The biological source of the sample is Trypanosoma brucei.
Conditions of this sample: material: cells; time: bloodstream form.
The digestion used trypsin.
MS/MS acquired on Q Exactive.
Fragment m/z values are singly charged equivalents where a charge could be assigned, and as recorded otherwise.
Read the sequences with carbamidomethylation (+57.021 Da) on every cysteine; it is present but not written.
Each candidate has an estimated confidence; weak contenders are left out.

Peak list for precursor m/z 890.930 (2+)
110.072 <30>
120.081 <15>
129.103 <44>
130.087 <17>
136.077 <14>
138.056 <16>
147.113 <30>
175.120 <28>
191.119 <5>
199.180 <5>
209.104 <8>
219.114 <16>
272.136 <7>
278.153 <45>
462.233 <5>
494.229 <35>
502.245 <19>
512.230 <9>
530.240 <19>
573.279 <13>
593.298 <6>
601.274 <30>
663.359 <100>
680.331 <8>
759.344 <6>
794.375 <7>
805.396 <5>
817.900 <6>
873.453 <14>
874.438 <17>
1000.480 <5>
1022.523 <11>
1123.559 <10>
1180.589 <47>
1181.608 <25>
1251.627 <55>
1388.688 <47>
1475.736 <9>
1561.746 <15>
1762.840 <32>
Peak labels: 147.113 y1 +K, 278.153 y2 +M, 494.229 y4 +SE, 593.298 y5 +V, 680.331 y6 +S, 1022.523 y9 +LQT, 1123.559 y10 +T, 1180.589 y11 +G, 1251.627 y12 +A, 1388.688 y13 +H, 219.114 b2 +FA, 530.240 b5 +SSH, 601.274 b6 +A, 759.344 b8 +GT, 1000.480 b10 +LQ, 129.103 y1-18, 130.087 y1-17, 512.230 b5-18, 191.119 a2, 502.245 a5, 573.279 a6, 209.104 int(HA), 110.072 H immonium, 120.081 F immonium
Assignment: FASSHAGTLQTSVSEMK - 99%
PTMs: none; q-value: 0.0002; Measured neutral mass: 1779.845 Da